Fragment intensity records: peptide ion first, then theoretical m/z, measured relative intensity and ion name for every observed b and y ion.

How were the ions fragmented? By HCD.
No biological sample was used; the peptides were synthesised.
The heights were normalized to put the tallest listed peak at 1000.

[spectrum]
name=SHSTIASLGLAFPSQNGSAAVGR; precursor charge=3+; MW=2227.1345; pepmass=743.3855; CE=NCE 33
[1043.523:1000] "y11"
[854.437:499] "b9"
[175.119:337] "y1"
[1190.591:284] "y12"
[946.470:228] "y10"
[522.265:223] "y11^2+"
[1038.558:166] "b11"
[731.379:165] "y8"
[595.799:118] "y12^2+"
[427.722:114] "b9^2+"
[967.521:112] "b10"
[617.337:104] "y7"
[225.098:97] "b2"
[859.438:91] "y9"
[1261.628:89] "y13"
[597.299:82] "b6"
[1185.626:80] "b12"
[684.331:71] "b7"
[232.140:70] "y2"
[402.246:60] "y4"
[797.415:46] "b8"
[473.283:44] "y5"

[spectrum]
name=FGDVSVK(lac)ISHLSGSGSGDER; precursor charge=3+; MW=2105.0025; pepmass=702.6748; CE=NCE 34
[320.124:1000] "b3"
[304.162:755] "y2"
[851.349:698] "y9"
[1188.524:606] "y12"
[964.433:476] "y10"
[844.416:462] "y16^2+"
[844.418:462] "b17^2+"
[751.366:343] "y14^2+"
[205.097:261] "b2"
[764.317:252] "y8"
[1101.492:241] "y11"
[175.119:240] "y1"
[1301.608:234] "y13"
[800.900:155] "y15^2+"
[979.974:155] "y19^2+"
[893.950:131] "y17^2+"
[551.250:112] "y11^2+"
[594.766:107] "y12^2+"
[620.263:100] "y6"
[951.464:94] "y18^2+"
[651.308:89] "y13^2+"
[1501.724:88] "y14"
[707.295:79] "y7"
[419.188:61] "y3"
[419.193:61] "b4"
[966.453:57] "b19^2+"
[506.225:35] "b5"
[563.242:27] "y5"
[476.210:19] "y4"
[1687.825:15] "y16"
[1687.829:15] "b17"

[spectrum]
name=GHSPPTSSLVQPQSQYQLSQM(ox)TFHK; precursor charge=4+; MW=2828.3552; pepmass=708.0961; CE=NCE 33
[869.914:1000] "y14^2+"
[864.421:696] "b9"
[751.337:596] "b8"
[963.489:491] "b10"
[894.414:479] "y7"
[1007.498:344] "y8"
[147.113:328] "y1"
[284.172:286] "y2"
[1298.620:279] "y10"
[1513.710:244] "y12"
[1135.556:241] "y9"
[195.088:183] "b2"
[1091.548:176] "b11"
[289.140:169] "b6^2+"
[679.323:164] "y5"
[532.288:146] "y4"
[821.388:141] "y13^2+"
[577.273:130] "b6"
[376.172:129] "b8^2+"
[432.714:106] "b9^2+"
[431.240:103] "y3"
[757.359:97] "y12^2+"
[282.120:92] "b3"

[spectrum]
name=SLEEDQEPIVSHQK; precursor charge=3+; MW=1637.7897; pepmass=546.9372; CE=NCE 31
[201.123:1000] "b2"
[808.468:930] "y7"
[147.113:671] "y1"
[499.262:469] "y4"
[330.166:462] "b3"
[598.331:371] "y5"
[404.737:239] "y7^2+"
[719.844:179] "y12^2+"
[459.209:169] "b4"
[711.415:157] "y6"
[275.171:155] "y2"
[937.510:148] "y8"
[412.230:141] "y3"
[655.323:117] "y11^2+"
[928.389:89] "b8"
[831.337:88] "b7"
[1065.569:59] "y9"
[469.259:48] "y8^2+"
[1180.596:46] "y10"
[682.820:26] "b12^2+"
[356.211:26] "y6^2+"
[299.669:24] "y5^2+"
[533.288:21] "y9^2+"
[574.235:17] "b5"
[138.089:9] "y2^2+"

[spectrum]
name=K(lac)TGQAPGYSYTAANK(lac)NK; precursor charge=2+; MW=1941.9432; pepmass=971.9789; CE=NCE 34
[1385.670:1000] "y12"
[302.171:418] "b2"
[558.288:343] "b5"
[646.352:269] "y5"
[487.251:245] "b4"
[717.389:235] "y6"
[1068.532:225] "y9"
[575.315:215] "y4"
[1456.707:198] "y13"
[981.500:190] "y8"
[818.437:167] "y7"
[1368.643:151] "b13"
[461.272:145] "y3"
[693.338:121] "y12^2+"
[359.193:103] "b3"
[1288.617:103] "y11"
[261.156:85] "y2"

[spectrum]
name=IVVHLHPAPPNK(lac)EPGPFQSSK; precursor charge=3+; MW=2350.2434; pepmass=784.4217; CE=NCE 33
[847.431:1000] "y8"
[742.873:836] "y13^2+"
[867.520:552] "b8"
[699.430:367] "b6"
[562.371:243] "b5"
[434.264:241] "b8^2+"
[147.113:190] "y1"
[424.219:184] "y8^2+"
[693.357:183] "y6"
[449.287:154] "b4"
[750.378:154] "y7"
[694.346:141] "y12^2+"
[350.219:139] "b6^2+"
[213.160:95] "b2"
[449.235:94] "y4"
[796.483:93] "b7"
[1175.668:88] "b11"
[752.917:86] "b13^2+"
[234.145:79] "y2"
[688.396:79] "b12^2+"
[321.177:67] "y3"
[1504.827:67] "b13"
[347.182:55] "y6^2+"

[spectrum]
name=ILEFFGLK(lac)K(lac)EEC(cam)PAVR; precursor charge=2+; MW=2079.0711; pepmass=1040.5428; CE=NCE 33
[442.277:1000] "y4"
[227.175:993] "b2"
[356.218:825] "b3"
[175.119:802] "y1"
[630.816:670] "y9^2+"
[1430.731:455] "y11"
[503.286:171] "b4"
[707.376:122] "b6"
[274.187:118] "y2"

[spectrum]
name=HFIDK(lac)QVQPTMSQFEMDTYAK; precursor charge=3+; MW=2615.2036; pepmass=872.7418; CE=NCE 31
[841.420:1000] "b6"
[713.362:728] "b5"
[1068.547:660] "b8"
[357.184:531] "b5^2+"
[940.489:478] "b7"
[421.214:425] "b6^2+"
[147.113:322] "y1"
[513.246:307] "b4"
[470.748:293] "b7^2+"
[285.135:291] "b2"
[1548.671:280] "y13"
[1219.530:267] "y10"
[218.150:265] "y2"
[1004.439:245] "y8"
[857.371:244] "y7"
[482.261:225] "y4"
[728.328:214] "y6"
[1132.498:180] "y9"
[398.219:152] "b3"
[774.839:150] "y13^2+"
[381.213:144] "y3"
[1350.570:127] "y11"
[597.288:95] "y5"
[880.427:74] "b14^2+"
[1010.469:69] "b16^2+"
[1235.556:63] "b20^2+"
[1266.648:49] "b10"
[583.304:38] "b9^2+"
[742.864:36] "b12^2+"
[726.313:17] "y12^2+"
[633.828:17] "b10^2+"
[1451.618:14] "y12"
[1118.506:10] "b18^2+"
[1397.688:10] "b11"

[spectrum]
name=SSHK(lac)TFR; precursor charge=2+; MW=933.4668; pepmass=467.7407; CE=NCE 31
[380.709:1000] "y5^2+"
[623.351:697] "y4"
[423.235:352] "y3"
[424.225:322] "y6^2+"
[760.410:207] "y5"
[175.119:183] "y1"
[312.130:141] "b3"
[175.071:107] "b2"
[322.187:61] "y2"
[512.246:59] "b4"
[613.294:31] "b5"
[847.442:20] "y6"
[307.151:2] "b5^2+"

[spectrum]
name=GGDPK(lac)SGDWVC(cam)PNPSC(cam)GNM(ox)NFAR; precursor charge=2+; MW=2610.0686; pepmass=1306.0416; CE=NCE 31
[175.119:1000] "y1"
[527.246:348] "b5"
[825.367:241] "y7"
[246.156:111] "y2"
[327.130:89] "b4"
[972.406:83] "b9"
[786.326:82] "b8"
[507.267:80] "y4"
[768.346:59] "y6"
[1071.474:37] "b10"